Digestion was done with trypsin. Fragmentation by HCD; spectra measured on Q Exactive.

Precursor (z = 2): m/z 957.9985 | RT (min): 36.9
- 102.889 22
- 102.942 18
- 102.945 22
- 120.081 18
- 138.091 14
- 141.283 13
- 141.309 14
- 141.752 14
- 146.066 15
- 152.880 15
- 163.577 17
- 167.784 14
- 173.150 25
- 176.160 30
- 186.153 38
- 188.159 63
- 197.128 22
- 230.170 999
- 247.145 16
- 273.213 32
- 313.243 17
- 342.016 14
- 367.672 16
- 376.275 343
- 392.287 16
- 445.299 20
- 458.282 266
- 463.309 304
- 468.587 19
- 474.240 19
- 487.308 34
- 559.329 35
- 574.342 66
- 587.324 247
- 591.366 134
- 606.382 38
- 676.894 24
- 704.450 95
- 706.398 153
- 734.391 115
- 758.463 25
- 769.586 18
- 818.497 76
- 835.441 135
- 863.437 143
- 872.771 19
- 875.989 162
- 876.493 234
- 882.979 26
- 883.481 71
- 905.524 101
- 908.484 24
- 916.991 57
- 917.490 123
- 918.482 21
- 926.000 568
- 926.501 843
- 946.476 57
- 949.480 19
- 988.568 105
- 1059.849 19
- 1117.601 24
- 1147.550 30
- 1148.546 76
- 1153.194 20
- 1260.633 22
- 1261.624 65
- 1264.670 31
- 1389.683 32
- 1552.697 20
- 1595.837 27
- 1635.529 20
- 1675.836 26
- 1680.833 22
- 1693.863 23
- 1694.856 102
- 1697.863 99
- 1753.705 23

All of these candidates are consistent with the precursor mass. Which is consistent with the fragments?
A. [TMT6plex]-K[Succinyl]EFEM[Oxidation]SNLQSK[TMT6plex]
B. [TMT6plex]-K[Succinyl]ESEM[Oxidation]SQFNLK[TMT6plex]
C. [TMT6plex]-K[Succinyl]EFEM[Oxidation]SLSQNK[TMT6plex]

Choose A, [TMT6plex]-K[Succinyl]EFEM[Oxidation]SNLQSK[TMT6plex].

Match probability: 90%
Interpreted peaks:
  376.275 y1 +K[TMT6plex]
  463.309 y2 +S
  591.366 y3 +Q
  704.450 y4 +L
  818.497 y5 +N
  905.524 y6 +S
  458.282 b1 +[TMT6plex]-K[Succinyl]
  587.324 b2 +E
  734.391 b3 +F
  863.437 b4 +E
  445.299 y2-H2O
  574.342 y3-NH3
  988.568 y7-CH4SO
  1117.601 y8-CH4SO
  1264.670 y9-CH4SO
  946.476 b5-CH4SO
  1147.550 b7-CH4SO
  1260.633 b8-CH4SO
  559.329 a2
  706.398 a3
  835.441 a4
  926.000 p-CH4SO 2+
  949.480 p-NH3 2+
  120.081 immonium F
  230.170 whole tag
  926.501 p-CH4SO 2+ isotope